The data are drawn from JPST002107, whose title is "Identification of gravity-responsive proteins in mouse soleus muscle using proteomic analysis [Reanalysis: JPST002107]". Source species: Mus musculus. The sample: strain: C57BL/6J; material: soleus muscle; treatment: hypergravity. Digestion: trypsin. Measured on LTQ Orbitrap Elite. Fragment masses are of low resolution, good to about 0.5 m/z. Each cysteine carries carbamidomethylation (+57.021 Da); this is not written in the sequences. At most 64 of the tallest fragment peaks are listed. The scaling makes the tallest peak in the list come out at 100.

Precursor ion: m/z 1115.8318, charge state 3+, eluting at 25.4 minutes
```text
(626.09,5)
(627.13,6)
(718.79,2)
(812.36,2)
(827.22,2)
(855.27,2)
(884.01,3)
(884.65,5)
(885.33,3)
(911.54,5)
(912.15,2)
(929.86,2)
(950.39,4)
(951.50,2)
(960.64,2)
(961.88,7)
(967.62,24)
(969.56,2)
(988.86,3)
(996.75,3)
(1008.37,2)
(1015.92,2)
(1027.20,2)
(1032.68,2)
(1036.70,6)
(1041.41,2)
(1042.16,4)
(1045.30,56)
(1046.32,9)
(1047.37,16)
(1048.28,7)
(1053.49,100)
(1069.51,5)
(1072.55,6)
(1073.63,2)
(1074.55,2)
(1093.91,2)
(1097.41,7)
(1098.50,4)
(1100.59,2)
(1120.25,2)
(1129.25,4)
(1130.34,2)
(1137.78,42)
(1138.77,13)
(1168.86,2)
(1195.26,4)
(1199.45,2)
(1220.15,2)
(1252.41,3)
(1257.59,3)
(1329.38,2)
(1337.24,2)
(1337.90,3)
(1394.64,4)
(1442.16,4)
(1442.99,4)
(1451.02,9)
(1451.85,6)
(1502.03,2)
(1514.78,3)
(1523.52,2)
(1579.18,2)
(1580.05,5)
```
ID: GMP[Oxidation]GSP[Oxidation]GGP[Oxidation]GNDGKPGP[Oxidation]P[Oxidation]GSQGESGRPGPP[Oxidation]GP[Oxidation]SGPR, 20% or GM[Oxidation]P[Oxidation]GSPGGP[Oxidation]GNDGKPGP[Oxidation]P[Oxidation]GSQGESGRP[Oxidation]GPP[Oxidation]GPSGPR, 15%
Annotated peaks under the best match:
911.54	y19++
950.39	y10+
951.50	y10+ isotope
967.62	y31+++ or y20++
1045.30	y22++
1047.37	y34-H2O+++
1053.49	y34+++
1137.78	y24++
1195.26	y25++
1257.59	b14+
1451.02	y31++
1579.18	y34++